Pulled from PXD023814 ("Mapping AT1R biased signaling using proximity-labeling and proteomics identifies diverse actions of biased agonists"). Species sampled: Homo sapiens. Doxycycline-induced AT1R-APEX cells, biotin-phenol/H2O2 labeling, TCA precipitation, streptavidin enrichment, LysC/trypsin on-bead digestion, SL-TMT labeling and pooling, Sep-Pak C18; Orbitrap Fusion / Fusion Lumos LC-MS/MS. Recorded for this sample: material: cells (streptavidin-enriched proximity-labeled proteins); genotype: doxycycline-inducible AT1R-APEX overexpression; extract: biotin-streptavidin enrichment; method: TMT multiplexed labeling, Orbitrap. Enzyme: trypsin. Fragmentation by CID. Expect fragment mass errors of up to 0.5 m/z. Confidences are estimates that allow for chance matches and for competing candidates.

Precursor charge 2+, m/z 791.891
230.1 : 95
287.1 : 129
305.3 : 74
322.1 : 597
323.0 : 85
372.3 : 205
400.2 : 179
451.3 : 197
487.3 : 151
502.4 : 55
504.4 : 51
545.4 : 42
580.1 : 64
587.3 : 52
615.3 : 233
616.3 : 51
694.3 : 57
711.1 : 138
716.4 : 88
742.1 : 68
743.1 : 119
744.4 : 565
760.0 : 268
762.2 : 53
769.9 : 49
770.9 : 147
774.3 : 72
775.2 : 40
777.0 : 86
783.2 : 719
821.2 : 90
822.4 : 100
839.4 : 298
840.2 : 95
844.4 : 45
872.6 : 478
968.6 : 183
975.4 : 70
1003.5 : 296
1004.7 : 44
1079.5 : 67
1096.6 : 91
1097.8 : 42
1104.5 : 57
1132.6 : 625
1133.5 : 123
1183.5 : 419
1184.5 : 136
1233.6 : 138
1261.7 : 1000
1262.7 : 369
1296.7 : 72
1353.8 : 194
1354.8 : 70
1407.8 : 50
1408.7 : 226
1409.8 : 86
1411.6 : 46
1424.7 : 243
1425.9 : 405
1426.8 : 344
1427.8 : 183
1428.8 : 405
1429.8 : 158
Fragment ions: y2 at 322.1, y3 at 451.3, y6 at 839.4, y8 at 1096.6, y9 at 1183.5, y10 at 1296.7, b1 at 287.1, b2 at 400.2, b3 at 487.3, b4 at 615.3, b5 at 744.4, b6 at 872.6, b7 at 1003.5, b8 at 1132.6, b9 at 1261.7, b10 at 1408.7, y2-NH3 at 305.3, y5-NH3 at 694.3, y6-NH3 at 822.4, y8-NH3 at 1079.5, a2 at 372.3, a4 at 587.3, a8 at 1104.5, a9 at 1233.6, precursor-H2O++ at 783.2, b4 13C at 616.3, y6 13C at 840.2, b7 13C at 1004.7, y8 13C at 1097.8, b8 13C at 1133.5, y9 13C at 1184.5, b9 13C at 1262.7, b10 13C at 1409.8
Peptide: (tmt)-GISQEQMQ(deam)EFR [confident]
Mods: a TMT 6/10/11-plex tag on the N-terminus and deamidation on Q8; Formula: C64[13C]4H108N17[15N]O23S; Calculated mass: 1581.7660 Da; Bonds covered: 10 of 10; Protein match: Alpha-actinin-4 (ACTN4, O43707); Neutral mass: 1581.767 Da; Order taken from the database: none